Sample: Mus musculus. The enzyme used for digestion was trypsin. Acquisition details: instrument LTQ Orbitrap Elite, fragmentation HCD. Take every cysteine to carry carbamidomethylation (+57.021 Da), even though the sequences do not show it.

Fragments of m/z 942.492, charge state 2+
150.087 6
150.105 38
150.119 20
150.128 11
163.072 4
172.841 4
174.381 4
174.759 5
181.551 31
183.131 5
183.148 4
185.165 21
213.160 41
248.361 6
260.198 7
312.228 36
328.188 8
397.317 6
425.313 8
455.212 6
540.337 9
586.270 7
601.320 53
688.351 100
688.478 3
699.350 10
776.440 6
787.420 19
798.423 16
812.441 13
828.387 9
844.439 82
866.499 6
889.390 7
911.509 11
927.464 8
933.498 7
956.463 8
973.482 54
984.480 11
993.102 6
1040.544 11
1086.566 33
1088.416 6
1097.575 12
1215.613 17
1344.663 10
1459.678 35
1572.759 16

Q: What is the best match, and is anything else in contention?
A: LVVLDEELEGVSPDELK 99%

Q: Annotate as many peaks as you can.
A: a2 at 185.17, b2 at 213.16, y2 at 260.20, b3 at 312.23, internal VLD at 328.19, a4 at 397.32, b4 at 425.31, internal PDEL at 455.21, b5 at 540.34, y5 at 601.32, y6 at 688.35, y7 at 787.42, b7 at 798.42, y8 at 844.44, b8 at 911.51, prec-H2O++ at 933.50, y9-NH3 at 956.46, y9 at 973.48, b9 at 1040.54, y10 at 1086.57, b10 at 1097.58, y11 at 1215.61, y12 at 1344.66, y13 at 1459.68, y14 at 1572.76

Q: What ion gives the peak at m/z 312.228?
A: Ion b3 is the peak at m/z 312.228: the first 3 residues (LVV), charge 1+.

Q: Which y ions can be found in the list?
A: y2, y5, y6, y7, y8, y9, y10, y11, y12, y13 and y14.

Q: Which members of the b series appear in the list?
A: b2, b3, b4, b5, b7, b8, b9 and b10.

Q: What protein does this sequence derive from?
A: Glia maturation factor beta (Gmfb, Q9CQI3), residues 42 to 58.